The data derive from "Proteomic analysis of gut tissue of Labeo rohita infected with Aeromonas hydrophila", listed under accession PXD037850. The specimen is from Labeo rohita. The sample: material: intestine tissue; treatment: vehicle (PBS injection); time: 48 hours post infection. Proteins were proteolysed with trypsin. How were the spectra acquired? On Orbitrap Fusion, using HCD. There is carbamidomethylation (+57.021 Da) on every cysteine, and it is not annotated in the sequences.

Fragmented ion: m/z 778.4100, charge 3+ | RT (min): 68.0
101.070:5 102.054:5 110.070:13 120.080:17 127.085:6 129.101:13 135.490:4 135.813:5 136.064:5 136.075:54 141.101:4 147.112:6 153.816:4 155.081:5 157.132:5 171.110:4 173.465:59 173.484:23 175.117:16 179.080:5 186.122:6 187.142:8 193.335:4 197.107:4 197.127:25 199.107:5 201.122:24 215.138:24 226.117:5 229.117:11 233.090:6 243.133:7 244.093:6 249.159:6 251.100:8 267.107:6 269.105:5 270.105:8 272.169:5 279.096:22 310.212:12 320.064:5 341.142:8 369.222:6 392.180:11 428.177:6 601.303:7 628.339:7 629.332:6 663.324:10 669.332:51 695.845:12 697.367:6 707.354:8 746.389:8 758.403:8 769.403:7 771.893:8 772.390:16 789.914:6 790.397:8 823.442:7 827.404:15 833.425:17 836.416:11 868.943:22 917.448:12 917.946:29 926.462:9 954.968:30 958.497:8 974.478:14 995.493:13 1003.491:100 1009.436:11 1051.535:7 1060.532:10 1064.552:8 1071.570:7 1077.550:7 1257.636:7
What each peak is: 175.117: y1 +R, 746.389: y13^2+, 789.914: y14^2+ +S, 833.425: y15^2+ +S, 868.943: y16^2+ +A, 926.462: y17^2+ +D, 954.968: y18^2+ +G, 1003.491: y19^2+ +P, 669.332: y19^3+, 215.138: b2 +IT, 917.448: y17-18^2+, 917.946: y17-17^2+, 197.127: b2-18, 310.212: b3-18, 187.142: a2, 772.390: precursor-18^3+, 244.093: GDA internal, 270.105: PGD internal, 341.142: PGDA internal, 428.177: PGDAS internal, 101.070: imm(Q), 136.075: imm(Y)
Peptide call: ITLPGDASSAQLTGLRPDTTYR, probability 0.90
Mods: none; Theoretical neutral mass: 2332.2023 Da; Backbone bonds with an ion: 9 of 21; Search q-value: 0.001; Precursor neutral mass: 2332.208 Da